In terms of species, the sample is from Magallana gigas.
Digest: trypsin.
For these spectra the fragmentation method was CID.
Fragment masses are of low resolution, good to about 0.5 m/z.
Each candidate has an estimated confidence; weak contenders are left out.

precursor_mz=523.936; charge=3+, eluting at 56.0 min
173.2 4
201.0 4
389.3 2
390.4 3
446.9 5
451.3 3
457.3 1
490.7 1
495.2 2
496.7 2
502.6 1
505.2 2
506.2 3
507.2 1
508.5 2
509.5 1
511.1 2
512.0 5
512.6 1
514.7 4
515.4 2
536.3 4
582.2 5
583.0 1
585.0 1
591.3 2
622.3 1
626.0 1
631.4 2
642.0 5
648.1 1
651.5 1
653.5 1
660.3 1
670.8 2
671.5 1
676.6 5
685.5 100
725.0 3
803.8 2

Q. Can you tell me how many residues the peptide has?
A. Peptide length = 13 residues.

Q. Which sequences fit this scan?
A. SLSNM[Oxidation]EIKDFITR
Confidence: 0.99

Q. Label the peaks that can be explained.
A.
- y4, 536.3
- y7 2+, 446.9
- y10 2+, 642.0
- y11 2+, 685.5
- b2, 201.0
- y11-H2O 2+, 676.6
- a2, 173.2